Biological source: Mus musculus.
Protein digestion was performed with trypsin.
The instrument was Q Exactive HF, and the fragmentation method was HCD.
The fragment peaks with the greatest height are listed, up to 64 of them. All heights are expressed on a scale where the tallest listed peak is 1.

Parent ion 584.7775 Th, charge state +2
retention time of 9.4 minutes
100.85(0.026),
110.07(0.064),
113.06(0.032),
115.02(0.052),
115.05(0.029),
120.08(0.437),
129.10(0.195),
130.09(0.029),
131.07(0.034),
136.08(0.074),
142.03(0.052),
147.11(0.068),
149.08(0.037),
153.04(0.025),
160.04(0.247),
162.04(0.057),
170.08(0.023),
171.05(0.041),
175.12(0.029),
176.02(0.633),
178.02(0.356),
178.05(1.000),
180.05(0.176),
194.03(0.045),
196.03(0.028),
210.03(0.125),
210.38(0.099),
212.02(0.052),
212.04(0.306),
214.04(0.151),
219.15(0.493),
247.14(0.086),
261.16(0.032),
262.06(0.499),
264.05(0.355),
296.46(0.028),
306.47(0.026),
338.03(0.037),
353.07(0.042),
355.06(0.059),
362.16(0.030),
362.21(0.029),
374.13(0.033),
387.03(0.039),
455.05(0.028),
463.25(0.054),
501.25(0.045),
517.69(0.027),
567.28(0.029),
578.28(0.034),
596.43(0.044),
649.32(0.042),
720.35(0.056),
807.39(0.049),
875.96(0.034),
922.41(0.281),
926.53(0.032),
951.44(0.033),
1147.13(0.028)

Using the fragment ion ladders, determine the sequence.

The precursor at m/z 584.7775 with charge 2+ has a neutral mass of 1167.540 Da.

The y series is read from the C-terminus and starts from water plus a proton (19.018):
y1 147.11: +128.09 = K
y 261.16: +114.05 = tentatively N, or G + G
y 362.21: +101.05 = T
y 463.25: +101.04 = T
y 578.28: +115.03 = D
y 649.32: +71.04 = A
y 720.35: +71.03 = A
y 807.39: +87.04 = S
y 922.41: +115.02 = D
Intact peptide (MH+) less the final y ion: 246.14 = perhaps F + V (order unknown)

From the N-terminus, the b series, with one proton (1.007) as its origin:
b2 247.14: +246.13 = perhaps F + V (order unknown)
b3 362.16: +115.02 = D

These steps get as far as [gap 246.13]DSAADTT[gap 114.05]K, leaving the gaps open.

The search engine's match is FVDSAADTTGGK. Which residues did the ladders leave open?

- FV: calculated 246.137, observed 246.13
- GG: calculated 114.043, observed 114.05
The peptide's calculated mass is 1167.541 Da.

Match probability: 0.99
Peak identities: a2 = 219.15; imm F = 120.08; y10 = 922.41; y1-H2O = 129.10; b2 = 247.14; y1 = 147.11; y8 = 720.35; y5 = 463.25; y9 = 807.39; y7 = 649.32; y6 = 578.28; y3 = 261.16; b3 = 362.16; y4 = 362.21; y1-NH3 = 130.09